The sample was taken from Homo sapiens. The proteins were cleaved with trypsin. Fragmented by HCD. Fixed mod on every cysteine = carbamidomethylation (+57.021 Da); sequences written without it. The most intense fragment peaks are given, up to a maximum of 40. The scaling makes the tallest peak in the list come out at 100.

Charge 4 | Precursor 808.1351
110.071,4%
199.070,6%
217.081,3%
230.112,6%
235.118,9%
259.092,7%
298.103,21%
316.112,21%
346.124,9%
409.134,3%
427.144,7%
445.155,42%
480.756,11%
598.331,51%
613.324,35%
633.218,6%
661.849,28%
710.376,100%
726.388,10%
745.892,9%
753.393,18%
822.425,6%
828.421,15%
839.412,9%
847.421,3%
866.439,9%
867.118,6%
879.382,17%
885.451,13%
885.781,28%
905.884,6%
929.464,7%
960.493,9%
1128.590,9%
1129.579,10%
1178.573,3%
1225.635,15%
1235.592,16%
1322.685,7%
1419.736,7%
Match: [+42.0106]-GSEEMGGGPGAPHEGPLHAPPPPAPHQPPAASR
P(correct): 0.90
Modified residues: acetylation on the N-terminus
Monoisotopic mass: 3228.5159 Da
From protein: Tumor necrosis factor ligand superfamily member 11 (TNFSF11, O14788)
Taxon: Homo sapiens
Precursor neutral mass: 3228.511 Da
Assigned peaks: 598.331 = y6, 726.388 = y7, 960.493 = y9, 480.756 = y9++, 1128.590 = y11, 1225.635 = y12, 613.324 = y12++, 1322.685 = y13, 661.849 = y13++, 1419.736 = y14, 710.376 = y14++, 745.892 = y15++, 1129.579 = y22++, 753.393 = y22+++, 828.421 = y25+++, 847.421 = y26+++, 866.439 = y27+++, 885.451 = y28+++, 316.112 = b3, 445.155 = b4, 633.218 = b6, 905.884 = b19++, 298.103 = b3-H2O, 427.144 = b4-H2O, 199.070 = int SE-H2O, 217.081 = int SE, 230.112 = int AAS, 235.118 = int PH, 259.092 = int EE, 346.124 = int SEE, 110.071 = immonium H, 885.781 = y28+++ isotope